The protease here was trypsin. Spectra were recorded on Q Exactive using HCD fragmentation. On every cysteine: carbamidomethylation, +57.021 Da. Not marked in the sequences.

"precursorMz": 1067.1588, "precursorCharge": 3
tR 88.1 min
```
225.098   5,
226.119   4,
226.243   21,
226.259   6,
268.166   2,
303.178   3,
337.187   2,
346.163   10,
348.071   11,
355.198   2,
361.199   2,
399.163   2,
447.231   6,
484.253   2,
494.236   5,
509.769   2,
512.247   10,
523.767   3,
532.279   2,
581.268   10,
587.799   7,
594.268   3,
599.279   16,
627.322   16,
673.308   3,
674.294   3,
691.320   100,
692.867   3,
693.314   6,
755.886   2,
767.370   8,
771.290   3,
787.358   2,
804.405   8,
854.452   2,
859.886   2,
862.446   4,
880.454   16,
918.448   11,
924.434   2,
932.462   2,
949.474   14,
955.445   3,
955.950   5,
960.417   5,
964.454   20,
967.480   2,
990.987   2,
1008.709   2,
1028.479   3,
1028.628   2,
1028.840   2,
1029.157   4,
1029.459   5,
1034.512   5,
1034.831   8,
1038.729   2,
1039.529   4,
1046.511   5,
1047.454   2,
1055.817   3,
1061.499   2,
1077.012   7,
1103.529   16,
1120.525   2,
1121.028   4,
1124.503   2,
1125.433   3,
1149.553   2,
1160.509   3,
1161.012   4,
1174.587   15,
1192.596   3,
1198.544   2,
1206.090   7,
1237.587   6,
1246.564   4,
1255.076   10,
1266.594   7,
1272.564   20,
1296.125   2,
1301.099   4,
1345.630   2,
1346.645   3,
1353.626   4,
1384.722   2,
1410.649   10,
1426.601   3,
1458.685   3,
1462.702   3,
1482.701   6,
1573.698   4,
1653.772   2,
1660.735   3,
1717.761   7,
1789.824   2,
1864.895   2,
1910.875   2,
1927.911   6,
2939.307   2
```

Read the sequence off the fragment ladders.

Precursor neutral mass is 3198.455 Da (m/z 1067.1588, charge state 3+).

From a start of water plus a proton (19.018), the y ions read from the C-terminal end:
y2 303.178: +284.160 = a mass that would fit Q + R
y4 447.231: +144.053 = a mass that would fit G + S
y5 594.268: +147.037 = M(+15.99)
y6 691.320: +97.052 = P
y7 804.405: +113.085 = L/I
y8 918.448: +114.043 = N
y9 1046.511: +128.063 = Q
y10 1103.529: +57.018 = G
y11 1266.594: +163.065 = Y
y12 1353.626: +87.032 = S
y13 1410.649: +57.023 = G
y14 1573.698: +163.049 = Y
y15 1660.735: +87.037 = S
y16 1717.761: +57.026 = G
y18 1927.911: +210.150 = a mass that would fit L/I + P
Between the last y ion and the whole peptide (MH+): 1271.55 = an unread stretch

In the b series, reading runs from the N-terminus and begins at a proton (1.007):
b2 225.098: +224.091 = a mass that would fit H + S
b4 399.163: +174.065 = a mass that would fit S + S
b5 512.247: +113.084 = L/I
b6 599.279: +87.032 = S
b8 767.370: +168.091 = a mass that would fit A + P
b9 880.454: +113.084 = L/I
b10 1047.454: +167.000 = S(+79.97)
b12 1272.564: +225.110 = a mass that would fit P + Q
b14 1482.701: +210.137 = a mass that would fit L/I + P
b? 1789.824: +307.123 = an unread stretch

Combined: {224.091}{174.065}LS{168.091}LS(ph){225.110}{210.137}GSYGSYGQNLPM(ox){144.053}{284.160}. These steps give only the mass of each gap. Read L as L or I.

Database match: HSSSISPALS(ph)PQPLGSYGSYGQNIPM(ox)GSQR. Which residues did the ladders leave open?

224.091 Da is HS, whose residues add up to 224.091.
174.065 Da is SS, whose residues add up to 174.064.
168.091 Da is PA, whose residues add up to 168.090.
225.110 Da is PQ, whose residues add up to 225.111.
210.137 Da is PL, whose residues add up to 210.137.
144.053 Da is GS, whose residues add up to 144.053.
284.160 Da is QR, whose residues add up to 284.160.
The whole peptide comes to 3198.444 Da, against 3198.455 measured.

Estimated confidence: firm
Assigned peaks:
691.320	y6
1272.564	b12
964.454	y18(2+)
880.454	b9
599.279	b6
1103.529	y10
627.322	y6-CH4SO
1174.587	b12-H3PO4
949.474	b10-H3PO4
918.448	y8
1255.076	b24(2+)
1410.649	y13
512.247	b5
346.163	y6(2+)
581.268	b6-H2O
767.370	b8
804.405	y7
1717.761	y16
1077.012	y20(2+)
587.799	b12-H3PO4(2+)
1266.594	y11
1206.090	b24-H3PO4(2+)
1482.701	b14
447.231	y4
1927.911	y18
494.236	b5-H2O
1046.511	y9
225.098	b2
955.950	y18-H2O(2+) 13C
1161.012	y21(2+) 13C
226.119	internal PQ
1353.626	y12
1246.564	b24-NH3(2+)
1573.698	y14
1301.099	y24(2+)
1039.529	y10-CH4SO
862.446	b9-H2O
1346.645	y13-CH4SO
674.294	y6-NH3
1028.479	y19(2+)
692.867	b14-H3PO4(2+)
1160.509	y21(2+)
523.767	b11-H3PO4(2+)
673.308	y6-H2O
955.445	y18-H2O(2+)
303.178	y2
594.268	y5
1660.735	y15
1149.553	b23-H3PO4(2+)
1198.544	b23(2+)
484.253	a5
1047.454	b10
268.166	internal PLG
1384.722	b14-H3PO4
787.358	y14(2+)
1653.772	y16-CH4SO
1789.824	b17
1910.875	y18-NH3
854.452	y8-CH4SO
399.163	b4
355.198	internal PLGS